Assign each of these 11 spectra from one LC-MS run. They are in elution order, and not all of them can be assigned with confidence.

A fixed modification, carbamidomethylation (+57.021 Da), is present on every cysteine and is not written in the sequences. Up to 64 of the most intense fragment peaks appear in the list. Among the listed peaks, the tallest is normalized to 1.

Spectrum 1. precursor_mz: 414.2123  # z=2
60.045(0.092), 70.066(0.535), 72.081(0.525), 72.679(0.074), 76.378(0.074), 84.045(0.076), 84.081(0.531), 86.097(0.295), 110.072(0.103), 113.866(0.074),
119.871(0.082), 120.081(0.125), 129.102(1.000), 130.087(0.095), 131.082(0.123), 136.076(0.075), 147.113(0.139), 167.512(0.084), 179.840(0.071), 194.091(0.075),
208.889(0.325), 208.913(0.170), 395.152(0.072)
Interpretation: KCSGTFK
Confidence: 0.45
Peak annotations:
  147.113 y1
  129.102 y1-H2O
  130.087 y1-NH3
  60.045 S immonium
  84.081 K-NH3 immonium
  120.081 F immonium

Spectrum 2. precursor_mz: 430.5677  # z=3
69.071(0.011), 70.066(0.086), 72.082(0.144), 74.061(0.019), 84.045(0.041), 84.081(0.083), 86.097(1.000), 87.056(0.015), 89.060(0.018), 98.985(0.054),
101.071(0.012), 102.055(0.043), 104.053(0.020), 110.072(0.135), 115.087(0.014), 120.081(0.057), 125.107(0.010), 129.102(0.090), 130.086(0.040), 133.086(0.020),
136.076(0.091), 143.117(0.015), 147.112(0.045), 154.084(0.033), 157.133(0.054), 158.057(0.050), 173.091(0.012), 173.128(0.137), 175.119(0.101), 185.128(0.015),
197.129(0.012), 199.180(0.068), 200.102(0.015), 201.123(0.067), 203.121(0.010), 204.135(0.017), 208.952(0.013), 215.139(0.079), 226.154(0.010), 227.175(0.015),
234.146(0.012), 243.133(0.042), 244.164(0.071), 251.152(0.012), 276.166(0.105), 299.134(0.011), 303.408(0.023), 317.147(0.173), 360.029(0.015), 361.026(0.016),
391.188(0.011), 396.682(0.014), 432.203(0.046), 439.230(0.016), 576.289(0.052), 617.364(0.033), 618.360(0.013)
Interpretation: LSIIATDHTYR
Confidence: 0.55
Peak annotations:
  175.119 y1
  439.230 y3
  576.289 y4
  396.682 y6^2+
  432.203 y7^2+
  201.123 b2
  173.128 a2
  157.133 int(IA-CO)
  173.091 int(AT)
  185.128 int(IA)
  199.180 int(II-CO)
  227.175 int(II)
  74.061 T immonium
  86.097 L/I immonium
  110.072 H immonium
  136.076 Y immonium

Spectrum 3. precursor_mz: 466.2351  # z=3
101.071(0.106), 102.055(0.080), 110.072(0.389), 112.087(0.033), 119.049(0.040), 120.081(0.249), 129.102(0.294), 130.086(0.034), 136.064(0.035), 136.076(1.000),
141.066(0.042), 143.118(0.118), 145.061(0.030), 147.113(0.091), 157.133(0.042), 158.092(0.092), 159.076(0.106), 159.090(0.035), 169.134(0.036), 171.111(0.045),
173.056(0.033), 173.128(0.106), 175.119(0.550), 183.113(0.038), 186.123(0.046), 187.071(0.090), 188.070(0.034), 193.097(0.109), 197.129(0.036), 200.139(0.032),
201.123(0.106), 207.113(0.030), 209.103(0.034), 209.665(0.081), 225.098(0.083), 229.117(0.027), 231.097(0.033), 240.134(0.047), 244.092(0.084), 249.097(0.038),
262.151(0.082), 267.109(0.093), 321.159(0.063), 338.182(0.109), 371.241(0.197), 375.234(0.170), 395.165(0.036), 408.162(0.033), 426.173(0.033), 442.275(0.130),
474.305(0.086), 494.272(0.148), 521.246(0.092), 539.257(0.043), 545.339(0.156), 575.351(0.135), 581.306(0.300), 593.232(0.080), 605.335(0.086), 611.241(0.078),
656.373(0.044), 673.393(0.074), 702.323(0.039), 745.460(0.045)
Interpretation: EHQESLQAVLSR
Confidence: 0.90
Calculated monoisotopic mass: 1395.7106 Da
Backbone bonds with an ion: 9 of 11
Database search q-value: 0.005
Taxon: Felis catus
Peak annotations:
  175.119 y1
  262.151 y2
  375.234 y3
  474.305 y4
  545.339 y5
  673.393 y6
  267.109 b2
  395.165 b3
  611.241 b5
  158.092 y1-NH3
  656.373 y6-NH3
  249.097 b2-H2O
  593.232 b5-H2O
  102.055 a1
  101.071 Q immonium
  110.072 H immonium
  112.087 R-NH3 immonium

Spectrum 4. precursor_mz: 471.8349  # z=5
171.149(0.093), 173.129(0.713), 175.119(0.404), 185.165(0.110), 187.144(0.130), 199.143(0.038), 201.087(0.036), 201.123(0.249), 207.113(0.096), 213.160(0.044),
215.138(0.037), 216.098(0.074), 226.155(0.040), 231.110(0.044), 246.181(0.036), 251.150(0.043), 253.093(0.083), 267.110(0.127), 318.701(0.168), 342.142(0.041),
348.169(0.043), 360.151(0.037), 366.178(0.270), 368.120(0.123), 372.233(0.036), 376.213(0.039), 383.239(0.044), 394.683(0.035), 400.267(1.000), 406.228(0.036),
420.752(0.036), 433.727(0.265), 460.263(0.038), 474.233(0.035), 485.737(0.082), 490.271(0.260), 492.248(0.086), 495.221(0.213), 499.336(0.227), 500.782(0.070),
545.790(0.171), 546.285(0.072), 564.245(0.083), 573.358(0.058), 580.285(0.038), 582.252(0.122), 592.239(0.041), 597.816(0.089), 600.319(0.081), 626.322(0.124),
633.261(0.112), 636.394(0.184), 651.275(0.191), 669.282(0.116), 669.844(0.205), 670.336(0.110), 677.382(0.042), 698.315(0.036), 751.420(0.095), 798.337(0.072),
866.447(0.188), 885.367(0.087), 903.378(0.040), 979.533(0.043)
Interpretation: unknown

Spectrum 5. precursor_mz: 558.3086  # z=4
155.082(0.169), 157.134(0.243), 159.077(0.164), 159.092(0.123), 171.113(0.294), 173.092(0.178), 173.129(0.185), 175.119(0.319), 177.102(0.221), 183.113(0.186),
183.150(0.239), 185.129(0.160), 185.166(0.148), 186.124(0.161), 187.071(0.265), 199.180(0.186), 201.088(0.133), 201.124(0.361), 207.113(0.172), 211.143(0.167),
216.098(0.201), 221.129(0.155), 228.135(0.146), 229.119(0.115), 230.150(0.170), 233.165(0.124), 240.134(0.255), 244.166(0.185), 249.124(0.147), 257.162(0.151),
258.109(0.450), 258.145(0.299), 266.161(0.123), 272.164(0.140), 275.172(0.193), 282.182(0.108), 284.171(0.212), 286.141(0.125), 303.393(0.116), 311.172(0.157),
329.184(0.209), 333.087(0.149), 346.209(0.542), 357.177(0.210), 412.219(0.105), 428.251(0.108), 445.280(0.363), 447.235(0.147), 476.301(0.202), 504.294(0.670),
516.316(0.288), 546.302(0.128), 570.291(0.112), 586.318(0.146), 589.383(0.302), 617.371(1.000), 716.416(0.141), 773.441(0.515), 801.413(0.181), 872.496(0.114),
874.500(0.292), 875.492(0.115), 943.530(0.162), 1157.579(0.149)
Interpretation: RVTFLCGDAGPLAVGAVVYHK
Confidence: 0.90
Calculated monoisotopic mass: 2229.1728 Da
Backbone bonds with an ion: 9 of 20
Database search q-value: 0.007
Taxon: Felis catus
Peak annotations:
  284.171 y2
  447.235 y3
  546.302 y4
  716.416 y6
  773.441 y7
  872.496 y8
  943.530 y9
  504.294 b4
  617.371 b5
  266.161 y2-H2O
  476.301 a4
  589.383 a5
  228.135 int(AVG)
  282.182 int(PLA)
  333.087 int(CGD)
Probable co-eluting peptide: TKEQVTNVGEAVVTGVTAVAQK, 4+, precursor 558.06. Ions: b2 230.150, y2 275.172, y3 346.209, y4 445.280, y5 516.316, b5 586.318, b7 801.413, y9 874.500, b11 1157.579

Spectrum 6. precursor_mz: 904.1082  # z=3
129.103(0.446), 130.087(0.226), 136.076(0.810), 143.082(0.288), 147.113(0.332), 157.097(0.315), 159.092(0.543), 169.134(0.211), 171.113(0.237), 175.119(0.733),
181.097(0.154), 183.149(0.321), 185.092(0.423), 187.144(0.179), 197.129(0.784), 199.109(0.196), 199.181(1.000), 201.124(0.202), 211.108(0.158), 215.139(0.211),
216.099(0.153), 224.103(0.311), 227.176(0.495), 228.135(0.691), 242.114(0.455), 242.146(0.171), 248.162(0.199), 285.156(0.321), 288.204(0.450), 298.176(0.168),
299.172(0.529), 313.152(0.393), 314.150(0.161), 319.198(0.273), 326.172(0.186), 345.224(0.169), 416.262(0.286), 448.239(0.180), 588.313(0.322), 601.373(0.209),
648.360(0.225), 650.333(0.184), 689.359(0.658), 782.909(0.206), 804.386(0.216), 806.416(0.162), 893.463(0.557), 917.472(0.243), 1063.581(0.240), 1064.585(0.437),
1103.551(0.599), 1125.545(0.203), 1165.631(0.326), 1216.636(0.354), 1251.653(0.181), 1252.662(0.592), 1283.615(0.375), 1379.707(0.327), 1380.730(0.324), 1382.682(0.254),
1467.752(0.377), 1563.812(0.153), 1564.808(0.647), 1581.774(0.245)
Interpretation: LILNYSPRDEEEEMTEISLEATK
Confidence: 0.90
Calculated monoisotopic mass: 2709.3055 Da
Backbone bonds with an ion: 6 of 22
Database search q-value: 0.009
Taxon: Felis catus
Peak annotations:
  147.113 y1
  248.162 y2
  319.198 y3
  448.239 y4
  648.360 y6
  227.176 b2
  129.103 y1-H2O
  130.087 y1-NH3
  199.181 a2
  136.076 Y immonium
Probable co-eluting peptide: VQAMYIWIDGTGEGLR, 2+, precursor 904.96. Ions: y1 175.119, b2 228.135, y2 288.204, b3 299.172, y3 345.224, y7 689.359, y8 804.386, y9 917.472, y10 1103.551, y11 1216.636, y12 1379.707, y14 1581.774

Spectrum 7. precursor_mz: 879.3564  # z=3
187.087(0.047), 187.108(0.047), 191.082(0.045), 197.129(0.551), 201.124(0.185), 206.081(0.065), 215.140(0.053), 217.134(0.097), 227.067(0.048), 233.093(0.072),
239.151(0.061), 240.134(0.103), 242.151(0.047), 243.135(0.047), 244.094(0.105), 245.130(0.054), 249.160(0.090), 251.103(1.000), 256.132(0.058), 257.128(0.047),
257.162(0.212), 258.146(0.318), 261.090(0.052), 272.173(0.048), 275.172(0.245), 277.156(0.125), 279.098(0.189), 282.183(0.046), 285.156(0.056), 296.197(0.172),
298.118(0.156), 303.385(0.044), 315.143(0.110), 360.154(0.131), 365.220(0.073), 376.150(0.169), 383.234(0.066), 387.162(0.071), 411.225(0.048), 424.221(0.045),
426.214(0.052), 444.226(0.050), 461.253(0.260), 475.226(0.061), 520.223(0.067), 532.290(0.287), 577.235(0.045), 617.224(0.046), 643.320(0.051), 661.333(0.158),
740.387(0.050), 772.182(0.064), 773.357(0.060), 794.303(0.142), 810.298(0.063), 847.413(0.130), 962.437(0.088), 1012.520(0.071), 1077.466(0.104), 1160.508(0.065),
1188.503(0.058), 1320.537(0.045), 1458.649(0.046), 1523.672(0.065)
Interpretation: no reliable match

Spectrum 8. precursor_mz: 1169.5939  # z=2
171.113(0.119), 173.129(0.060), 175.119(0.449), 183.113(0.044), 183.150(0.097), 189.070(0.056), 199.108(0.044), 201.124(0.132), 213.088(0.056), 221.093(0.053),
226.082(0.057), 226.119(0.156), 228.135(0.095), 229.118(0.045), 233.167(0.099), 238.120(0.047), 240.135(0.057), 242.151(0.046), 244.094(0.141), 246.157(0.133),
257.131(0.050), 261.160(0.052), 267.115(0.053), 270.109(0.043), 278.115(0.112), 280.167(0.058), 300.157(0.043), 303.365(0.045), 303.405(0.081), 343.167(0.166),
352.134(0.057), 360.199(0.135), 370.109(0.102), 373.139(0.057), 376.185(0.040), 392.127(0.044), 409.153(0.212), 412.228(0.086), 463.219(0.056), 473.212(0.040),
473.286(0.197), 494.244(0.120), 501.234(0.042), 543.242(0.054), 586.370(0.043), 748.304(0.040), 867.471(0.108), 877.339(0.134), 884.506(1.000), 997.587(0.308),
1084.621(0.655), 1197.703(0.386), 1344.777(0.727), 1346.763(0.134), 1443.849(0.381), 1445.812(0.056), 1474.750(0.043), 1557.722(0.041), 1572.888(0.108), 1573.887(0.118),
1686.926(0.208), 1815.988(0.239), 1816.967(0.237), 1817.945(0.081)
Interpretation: unknown

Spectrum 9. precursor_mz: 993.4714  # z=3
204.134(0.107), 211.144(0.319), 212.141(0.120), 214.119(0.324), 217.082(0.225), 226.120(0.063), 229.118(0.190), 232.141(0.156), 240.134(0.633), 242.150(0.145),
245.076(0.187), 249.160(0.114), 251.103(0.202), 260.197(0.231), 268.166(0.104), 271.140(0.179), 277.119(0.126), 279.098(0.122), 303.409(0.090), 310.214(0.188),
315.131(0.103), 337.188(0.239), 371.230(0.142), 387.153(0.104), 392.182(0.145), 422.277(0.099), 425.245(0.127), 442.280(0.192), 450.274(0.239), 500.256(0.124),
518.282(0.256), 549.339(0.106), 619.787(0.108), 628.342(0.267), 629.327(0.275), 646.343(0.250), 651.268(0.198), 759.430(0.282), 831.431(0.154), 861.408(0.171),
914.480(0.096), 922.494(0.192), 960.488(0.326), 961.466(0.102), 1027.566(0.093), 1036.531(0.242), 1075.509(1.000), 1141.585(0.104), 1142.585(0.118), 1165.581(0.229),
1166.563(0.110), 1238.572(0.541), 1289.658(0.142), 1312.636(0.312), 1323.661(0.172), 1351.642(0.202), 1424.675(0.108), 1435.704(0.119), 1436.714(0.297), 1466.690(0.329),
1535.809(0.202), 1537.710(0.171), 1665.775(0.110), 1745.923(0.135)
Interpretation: no confident match
Some peaks fit a peptide that may have been co-isolated: DESYRPIVDYIDAQFENYLQEELK, 3+, precursor 993.14. Ions: b2 245.076, y2 260.197, y4 518.282, y5 646.343, y6 759.430, b7 861.408, y7 922.494, y8 1036.531, b9 1075.509, y9 1165.581, b10 1238.572, y10 1312.636, b13 1537.710, b14 1665.775

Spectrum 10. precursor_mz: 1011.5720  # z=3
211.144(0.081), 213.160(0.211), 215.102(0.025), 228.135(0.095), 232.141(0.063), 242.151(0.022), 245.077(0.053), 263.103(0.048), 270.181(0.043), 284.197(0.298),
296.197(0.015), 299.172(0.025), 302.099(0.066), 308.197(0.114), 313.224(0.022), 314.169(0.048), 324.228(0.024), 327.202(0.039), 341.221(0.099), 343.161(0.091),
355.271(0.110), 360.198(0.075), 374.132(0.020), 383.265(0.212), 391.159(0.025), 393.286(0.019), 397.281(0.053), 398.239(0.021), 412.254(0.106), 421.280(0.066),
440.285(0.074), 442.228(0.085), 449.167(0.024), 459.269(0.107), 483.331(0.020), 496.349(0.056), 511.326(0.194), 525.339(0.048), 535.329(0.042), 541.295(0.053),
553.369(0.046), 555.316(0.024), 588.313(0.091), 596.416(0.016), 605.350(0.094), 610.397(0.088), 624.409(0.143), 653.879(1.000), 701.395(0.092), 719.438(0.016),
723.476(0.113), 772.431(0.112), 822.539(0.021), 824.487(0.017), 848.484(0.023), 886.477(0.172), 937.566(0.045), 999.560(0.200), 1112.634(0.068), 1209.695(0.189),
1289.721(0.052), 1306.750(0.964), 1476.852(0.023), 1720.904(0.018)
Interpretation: no confident match
Some peaks fit a peptide that may have been co-isolated: IVAVIGAVVDVQFDEGLPPILNALEVQGR, 3+, precursor 1011.22. Ions: b2 213.160, y2 232.141, b3 284.197, y3 360.198, b4 383.265, y4 459.269, b5 496.349, b6 553.369, y5 588.313, b7 624.409, y6 701.395, b8 723.476, y7 772.431, b9 822.539, y8 886.477, b10 937.566, y9 999.560, y11 1209.695, y12 1306.750, y14 1476.852

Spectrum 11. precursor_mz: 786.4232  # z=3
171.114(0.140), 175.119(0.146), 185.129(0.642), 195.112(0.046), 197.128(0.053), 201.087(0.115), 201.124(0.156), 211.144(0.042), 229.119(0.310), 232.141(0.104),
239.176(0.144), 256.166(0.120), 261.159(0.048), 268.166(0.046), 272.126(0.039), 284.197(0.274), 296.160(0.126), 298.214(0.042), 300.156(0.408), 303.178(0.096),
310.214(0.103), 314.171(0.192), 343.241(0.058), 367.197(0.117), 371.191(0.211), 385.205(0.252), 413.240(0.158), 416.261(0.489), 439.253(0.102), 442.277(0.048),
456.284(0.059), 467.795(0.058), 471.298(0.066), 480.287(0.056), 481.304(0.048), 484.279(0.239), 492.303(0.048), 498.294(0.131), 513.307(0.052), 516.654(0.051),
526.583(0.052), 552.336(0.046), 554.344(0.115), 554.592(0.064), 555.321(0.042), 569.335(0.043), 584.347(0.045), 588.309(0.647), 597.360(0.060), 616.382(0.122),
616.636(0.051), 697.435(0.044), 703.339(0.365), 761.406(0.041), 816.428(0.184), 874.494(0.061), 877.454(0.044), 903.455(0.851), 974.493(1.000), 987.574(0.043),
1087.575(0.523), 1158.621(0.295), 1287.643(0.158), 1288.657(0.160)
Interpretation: no reliable match
Some peaks fit a peptide that may have been co-isolated: LAVEALASLDGDLAGR, 2+, precursor 785.92. Ions: y1 175.119, b2 185.129, y2 232.141, b3 284.197, y3 303.178, b4 413.240, y4 416.261, b5 484.279, y6 588.309, b6 597.360, y7 703.339, y9 903.455, y10 974.493, y11 1087.575

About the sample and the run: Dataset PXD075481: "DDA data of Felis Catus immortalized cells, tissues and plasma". The sample was taken from Felis catus. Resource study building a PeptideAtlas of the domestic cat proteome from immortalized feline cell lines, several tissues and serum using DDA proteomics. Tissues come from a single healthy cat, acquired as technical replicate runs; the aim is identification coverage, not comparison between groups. The sample: material: brain tissue; health: healthy. Proteolysis: trypsin. MS2 spectra: HCD, acquired on Q Exactive HF.